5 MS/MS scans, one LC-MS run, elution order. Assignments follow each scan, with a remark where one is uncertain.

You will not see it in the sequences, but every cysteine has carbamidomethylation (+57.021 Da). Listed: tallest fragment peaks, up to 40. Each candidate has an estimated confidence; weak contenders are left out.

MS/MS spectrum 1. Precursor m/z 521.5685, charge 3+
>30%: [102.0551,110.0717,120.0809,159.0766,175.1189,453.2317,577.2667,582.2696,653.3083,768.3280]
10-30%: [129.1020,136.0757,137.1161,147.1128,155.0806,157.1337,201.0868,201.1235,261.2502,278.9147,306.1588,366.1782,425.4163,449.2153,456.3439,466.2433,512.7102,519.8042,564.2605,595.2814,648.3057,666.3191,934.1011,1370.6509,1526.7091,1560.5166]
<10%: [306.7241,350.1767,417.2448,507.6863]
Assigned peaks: 102.0551 is a1; 110.0717 is imm(H); 120.0809 is imm(F); 175.1189 is y1; 201.0868 is int. AE; 201.1235 is a2; 306.1588 is y2; 366.1782 is b3; 449.2153 is b4-H2O; 453.2317 is y3; 466.2433 is int. VHTQ; 564.2605 is y4-H2O; 577.2667 is b5-H2O; 582.2696 is y4; 595.2814 is b5; 648.3057 is b6-H2O; 653.3083 is y5; 666.3191 is b6; 768.3280 is y6
Proposed peptide: EVHTQAEN[Deamidated]AEFMR (almost certain)
From protein: Heme oxygenase 1 (HMOX1, P09601)
Protein's organism: Homo sapiens
Neutral mass: 1561.684 Da
Residues the ladder does not order: E1-H3, T4-Q5

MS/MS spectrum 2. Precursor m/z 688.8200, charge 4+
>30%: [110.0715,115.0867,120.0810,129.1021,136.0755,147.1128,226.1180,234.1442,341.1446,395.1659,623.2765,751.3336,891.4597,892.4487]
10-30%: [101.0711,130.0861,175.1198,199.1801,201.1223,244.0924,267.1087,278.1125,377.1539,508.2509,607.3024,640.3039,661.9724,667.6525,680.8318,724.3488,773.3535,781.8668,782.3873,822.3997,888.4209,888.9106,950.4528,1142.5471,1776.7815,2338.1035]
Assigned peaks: 101.0711 is imm(Q); 110.0715 is imm(H); 120.0810 is imm(F); 129.1021 is y1-H2O; 130.0861 is y1-NH3; 147.1128 is y1; 226.1180 is int. QP; 234.1442 is y2; 244.0924 is int. DQ; 267.1087 is b2; 341.1446 is int. DQP; 377.1539 is b3-H2O; 395.1659 is b3; 508.2509 is b4; 607.3024 is y12^2; 623.2765 is b5; 680.8318 is y13^2; 724.3488 is y14^2; 751.3336 is b6; 773.3535 is y15-NH3^2; 781.8668 is y15^2; 822.3997 is y16-H2O^2; 888.9106 is y17^2; 891.4597 is y8; 1142.5471 is y11
Proposed peptide: HEQIDQPQDVN[Deamidated]SFAGGHPGLFQDSK (highly likely)
From protein: Aryl hydrocarbon receptor (AHR, P35869)
Protein's organism: Homo sapiens
Neutral mass: 2751.251 Da
Residues the ladder does not order: H1-E2, P7-Q8, D9-V10, G15-H17, P18-D23

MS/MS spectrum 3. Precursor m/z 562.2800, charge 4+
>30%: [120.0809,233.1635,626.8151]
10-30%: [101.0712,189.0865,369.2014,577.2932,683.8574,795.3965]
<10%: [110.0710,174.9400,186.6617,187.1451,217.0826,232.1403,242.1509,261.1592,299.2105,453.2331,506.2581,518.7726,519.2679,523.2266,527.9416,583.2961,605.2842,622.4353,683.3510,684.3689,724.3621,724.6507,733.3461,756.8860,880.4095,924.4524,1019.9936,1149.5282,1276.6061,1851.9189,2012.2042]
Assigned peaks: 101.0712 is imm(Q); 110.0710 is imm(H); 120.0809 is imm(F); 189.0865 is int. DT-CO; 217.0826 is int. DT; 232.1403 is y2; 233.1635 is a2; 242.1509 is int. LQ; 261.1592 is b2; 369.2014 is y3; 506.2581 is y4; 518.7726 is y9^2; 577.2932 is y5; 583.2961 is y10^2; 605.2842 is b5; 626.8151 is y11^2; 683.3510 is y12^2; 683.8574 is y12^2 M+1; 724.3621 is y6; 733.3461 is b6; 756.8860 is y13^2; 795.3965 is y7; 880.4095 is b7; 1851.9189 is y16-H2O
Proposed peptide: LFDTQQFLSELQAFAHHGR as its M+1 isotope (about even) or LFDTQQ[Deamidated]FLSELQAFAHHGR (less likely) or LFDTQ[Deamidated]QFLSELQAFAHHGR (less likely)
From protein: Interferon regulatory factor 4 (IRF4, Q15306)
Protein's organism: Homo sapiens
Neutral mass: 2245.091 Da (M+1 peak)

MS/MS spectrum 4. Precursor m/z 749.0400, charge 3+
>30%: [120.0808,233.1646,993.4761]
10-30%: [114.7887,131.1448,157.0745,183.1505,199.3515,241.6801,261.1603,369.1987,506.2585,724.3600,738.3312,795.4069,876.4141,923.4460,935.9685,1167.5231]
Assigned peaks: 120.0808 is imm(F); 233.1646 is a2; 261.1603 is b2; 369.1987 is y3; 506.2585 is y4; 724.3600 is y6; 795.4069 is y7; 923.4460 is y8
Proposed peptide: LFDTQQFLSELQAFAHHGR (highly likely)
From protein: Interferon regulatory factor 4 (IRF4, Q15306)
Protein's organism: Homo sapiens
Neutral mass: 2244.098 Da
Residues the ladder does not order: L1-F2, D3-L11, F14-A15, H17-R19

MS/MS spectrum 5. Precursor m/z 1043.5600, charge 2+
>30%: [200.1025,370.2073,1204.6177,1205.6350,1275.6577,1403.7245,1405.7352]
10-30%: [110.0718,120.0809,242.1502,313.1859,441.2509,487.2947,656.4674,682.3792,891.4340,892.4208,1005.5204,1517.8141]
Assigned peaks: 200.1025 is b2; 242.1502 is int. QL; 313.1859 is b3; 370.2073 is int. QLQ; 441.2509 is b4; 487.2947 is y4; 682.3792 is b6; 891.4340 is y8; 1204.6177 is y11; 1275.6577 is y12; 1403.7245 is y13
Proposed peptide: AQLQQIQASLLGSMEQALR as its M+1 isotope (highly likely)
From protein: Hexokinase-3 (HK3, P52790)
Protein's organism: Homo sapiens
Neutral mass: 2085.105 Da (M+1 peak)
Residues the ladder does not order: A1-Q2, Q5-I6, S9-L11, G12-E15, Q16-R19

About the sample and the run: Organism of origin: Homo sapiens. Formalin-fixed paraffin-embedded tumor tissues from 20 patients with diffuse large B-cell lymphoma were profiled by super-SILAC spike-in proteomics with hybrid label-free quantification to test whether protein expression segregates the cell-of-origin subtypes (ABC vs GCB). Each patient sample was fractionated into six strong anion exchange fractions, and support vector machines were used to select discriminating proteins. Cleavage enzyme: trypsin. Frag. method: HCD.